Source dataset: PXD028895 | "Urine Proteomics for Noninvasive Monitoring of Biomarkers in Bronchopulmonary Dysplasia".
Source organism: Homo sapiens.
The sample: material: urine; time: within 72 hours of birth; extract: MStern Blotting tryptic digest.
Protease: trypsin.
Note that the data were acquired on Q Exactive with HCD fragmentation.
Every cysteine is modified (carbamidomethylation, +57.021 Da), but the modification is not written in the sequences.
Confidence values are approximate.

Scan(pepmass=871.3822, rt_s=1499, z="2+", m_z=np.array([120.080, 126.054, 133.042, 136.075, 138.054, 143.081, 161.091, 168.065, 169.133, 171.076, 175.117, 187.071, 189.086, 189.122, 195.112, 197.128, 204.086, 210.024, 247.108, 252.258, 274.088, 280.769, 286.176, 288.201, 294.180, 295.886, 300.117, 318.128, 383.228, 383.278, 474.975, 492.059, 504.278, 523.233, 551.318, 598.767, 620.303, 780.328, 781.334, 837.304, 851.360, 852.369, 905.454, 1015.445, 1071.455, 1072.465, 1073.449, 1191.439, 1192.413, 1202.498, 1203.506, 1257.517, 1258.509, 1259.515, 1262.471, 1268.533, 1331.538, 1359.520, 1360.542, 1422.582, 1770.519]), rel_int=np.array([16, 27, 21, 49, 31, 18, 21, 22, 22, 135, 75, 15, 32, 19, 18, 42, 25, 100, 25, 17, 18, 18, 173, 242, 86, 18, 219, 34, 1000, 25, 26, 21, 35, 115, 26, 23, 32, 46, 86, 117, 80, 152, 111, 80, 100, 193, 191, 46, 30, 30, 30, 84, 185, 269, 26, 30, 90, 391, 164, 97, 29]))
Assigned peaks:
- 383.23: y4
- 1359.52: b11
- 286.18: y3
- 837.30: b6
- 523.23: PPCPA internal
- 905.45: y9
- 1331.54: a11
- 294.18: PPV internal
- 1191.44: b9
- 551.32: y6
- 133.04: imm C(cam)
- 189.12: y2
Match: KCCVECPPCPAPPVA
Assignment confidence: favoured
Observed mass: 1740.750 Da